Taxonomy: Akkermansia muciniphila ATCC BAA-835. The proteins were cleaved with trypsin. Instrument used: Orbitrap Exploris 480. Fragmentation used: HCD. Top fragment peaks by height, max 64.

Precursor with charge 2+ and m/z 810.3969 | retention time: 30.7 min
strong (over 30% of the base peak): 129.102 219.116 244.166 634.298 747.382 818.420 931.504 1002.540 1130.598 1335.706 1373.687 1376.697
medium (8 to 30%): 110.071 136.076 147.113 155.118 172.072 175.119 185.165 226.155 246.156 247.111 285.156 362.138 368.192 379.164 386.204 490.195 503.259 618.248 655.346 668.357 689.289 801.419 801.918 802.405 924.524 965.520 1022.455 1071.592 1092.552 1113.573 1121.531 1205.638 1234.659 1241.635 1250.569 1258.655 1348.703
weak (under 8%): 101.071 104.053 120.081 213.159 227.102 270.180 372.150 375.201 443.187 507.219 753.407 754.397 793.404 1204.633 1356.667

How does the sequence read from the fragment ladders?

Converting the precursor at m/z 810.3969 (2+) to neutral mass gives 1618.779 Da.

y ladder as read from the C-terminus, with water plus a proton (19.018) as the base:
y1 175.119: +156.101 = R
y2 246.156: +71.037 = A
y3 375.201: +129.045 = E
y4 503.259: +128.058 = Q
y5 634.298: +131.039 = M
y6 747.382: +113.084 = L/I
y7 818.420: +71.038 = A
y8 931.504: +113.084 = L/I
y9 1002.540: +71.036 = A
y10 1130.598: +128.058 = Q
y11 1258.655: +128.057 = Q
y12 1373.687: +115.032 = D
Spacing between the final y ion and MH+: 246.10 = possibly M(+15.99) + V (order not shown)

b ladder, read from the N-terminal end, beginning with a proton (1.007):
b2 247.111: +246.104 = possibly M(+15.99) + V (order not shown)
b3 362.138: +115.027 = D
b4 490.195: +128.057 = Q
b6 689.289: +199.094 = possibly A + Q (order not shown)

These singly charged ions give only part of the sequence: <gap 246.104>DQQALALMQEAR. Any L could be I.

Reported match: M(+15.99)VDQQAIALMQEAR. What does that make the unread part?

- M(+15.99)V: calculated 246.104, observed 246.104
Calculated mass 1618.781 Da; observed 1618.779 Da.

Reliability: almost certain
Peak labels: y1 175.119 | y2 246.156 | y3 375.201 | y4 503.259 | y5 634.298 | y6 747.382 | y7 818.420 | y8 931.504 | y9 1002.540 | y10 1130.598 | y11 1258.655 | y12 1373.687 | b2 247.111 | b3 362.138 | b4 490.195 | b6 689.289 | y10-NH3 1113.573 | y11-NH3 1241.635 | y12-NH3 1356.667 | a2 219.116 | int. DQQ 372.150 | int. DQQA 443.187 | Imm-Q 101.071 | Imm-M 104.053